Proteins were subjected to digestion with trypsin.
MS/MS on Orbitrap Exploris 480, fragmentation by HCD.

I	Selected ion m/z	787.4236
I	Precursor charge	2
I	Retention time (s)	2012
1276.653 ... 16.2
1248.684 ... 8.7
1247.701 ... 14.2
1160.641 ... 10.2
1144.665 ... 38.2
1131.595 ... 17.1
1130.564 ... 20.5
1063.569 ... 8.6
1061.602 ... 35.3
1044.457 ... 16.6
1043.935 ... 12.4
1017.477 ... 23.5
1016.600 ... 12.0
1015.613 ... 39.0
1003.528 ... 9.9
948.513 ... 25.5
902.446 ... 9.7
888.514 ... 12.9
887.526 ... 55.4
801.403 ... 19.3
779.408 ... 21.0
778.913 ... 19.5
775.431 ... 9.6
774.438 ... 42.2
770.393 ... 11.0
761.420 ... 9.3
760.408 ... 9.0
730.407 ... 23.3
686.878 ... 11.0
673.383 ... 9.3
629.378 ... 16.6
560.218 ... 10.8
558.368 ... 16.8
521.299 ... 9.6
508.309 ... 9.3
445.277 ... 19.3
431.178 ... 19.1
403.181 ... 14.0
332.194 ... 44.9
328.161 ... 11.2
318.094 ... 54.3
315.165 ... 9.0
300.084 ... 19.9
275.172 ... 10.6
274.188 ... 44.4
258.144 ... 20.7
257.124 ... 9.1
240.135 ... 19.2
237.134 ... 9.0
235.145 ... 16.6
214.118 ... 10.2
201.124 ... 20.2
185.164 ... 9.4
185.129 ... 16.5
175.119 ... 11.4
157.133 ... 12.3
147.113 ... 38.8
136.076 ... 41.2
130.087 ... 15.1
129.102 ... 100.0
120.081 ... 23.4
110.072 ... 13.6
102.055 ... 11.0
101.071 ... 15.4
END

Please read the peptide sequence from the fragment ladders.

For precursor m/z 787.4236 and charge 2+: neutral mass 1572.833 Da.

y ions in order from the C-terminus, measured from water plus a proton (19.018):
y1 147.113: +128.095 = K
y2 275.172: +128.059 = Q
y3 332.194: +57.022 = G
y4 445.277: +113.083 = L/I
y5 558.368: +113.091 = L/I
y6 673.383: +115.015 = D
y7 774.438: +101.055 = T
y8 887.526: +113.088 = L/I
y9 1015.613: +128.087 = K
y10 1144.665: +129.052 = E
From: last y ion; to: whole peptide (MH+); difference: 429.17 = unidentified residues

Combined: <gap 429.17>EKLTDLLGQK. These steps give only the mass of each gap. Mass does not tell L from I, so L stands for either.

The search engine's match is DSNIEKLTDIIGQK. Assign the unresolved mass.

DSNI weighs 429.186, for the gap of 429.17.
Total: 1572.836 Da calculated, 1572.833 Da from the precursor.

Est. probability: 0.90
Fragment annotation:
m/z 101.071: Q immonium
m/z 102.055: E immonium
m/z 129.102: y1-H2O
m/z 130.087: y1-NH3
m/z 147.113: y1
m/z 258.144: y2-NH3
m/z 275.172: y2
m/z 300.084: b3-NH3
m/z 315.165: y3-NH3
m/z 332.194: y3
m/z 445.277: y4
m/z 508.309: y9^2
m/z 558.368: y5
m/z 629.378: y11^2
m/z 673.383: y6
m/z 774.438: y7
m/z 778.913: parent-NH3^2
m/z 779.408: parent-NH3^2 13C
m/z 887.526: y8
m/z 1015.613: y9
m/z 1144.665: y10
Probably mixed in: GAAGASVLNAELFVQK, charge 2, m/z 787.93; its peaks: b4 257.124, b5 328.161, y8 948.513, y9 1061.602, y11 1247.701